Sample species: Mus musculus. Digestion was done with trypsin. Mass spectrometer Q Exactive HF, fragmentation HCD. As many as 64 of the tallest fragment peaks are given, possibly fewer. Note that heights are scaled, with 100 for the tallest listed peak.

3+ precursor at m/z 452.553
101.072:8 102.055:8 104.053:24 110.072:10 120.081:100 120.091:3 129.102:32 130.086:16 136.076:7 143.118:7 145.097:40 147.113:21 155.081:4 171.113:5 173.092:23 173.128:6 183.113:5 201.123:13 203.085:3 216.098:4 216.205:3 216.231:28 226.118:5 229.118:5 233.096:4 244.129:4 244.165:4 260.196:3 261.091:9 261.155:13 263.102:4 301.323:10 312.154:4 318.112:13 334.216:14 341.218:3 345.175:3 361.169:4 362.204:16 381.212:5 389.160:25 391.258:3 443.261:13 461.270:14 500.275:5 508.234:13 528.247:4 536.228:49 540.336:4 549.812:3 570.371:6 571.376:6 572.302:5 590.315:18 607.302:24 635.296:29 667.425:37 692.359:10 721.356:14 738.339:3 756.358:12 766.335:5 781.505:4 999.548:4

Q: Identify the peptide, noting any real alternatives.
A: RCEFVMEVTNK
Confidence: high
Alternative assignments: -

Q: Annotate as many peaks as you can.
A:
102.055 → immonium E
104.053 → immonium M
120.081 → immonium F
129.102 → y1-H2O
130.086 → y1-NH3
147.113 → y1
173.092 → y3-NH3^2+
173.128 → int VT-CO
183.113 → int VT-H2O
201.123 → int VT
216.098 → int TN
229.118 → int EV
233.096 → int ME-CO
244.129 → y2-NH3
261.091 → int ME
261.155 → y2
345.175 → y3-NH3
361.169 → a3
362.204 → y3
389.160 → b3
443.261 → y4-H2O
461.270 → y4
508.234 → a4
536.228 → b4
572.302 → y5-H2O
590.315 → y5
607.302 → a5
635.296 → b5
721.356 → y6
738.339 → a6
766.335 → b6

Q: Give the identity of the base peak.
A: m/z: 120.081 | Ion: immonium F | Description: the immonium ion of phenylalanine

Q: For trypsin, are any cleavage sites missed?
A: Missed cleavage count: 1; located after R1.

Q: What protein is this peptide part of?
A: UTP--glucose-1-phosphate uridylyltransferase (Ugp2, Q91ZJ5), residues 275 to 285.

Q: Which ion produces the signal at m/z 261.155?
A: The signal at m/z 261.155 corresponds to y2, namely the last 2 residues (NK), charge 1+.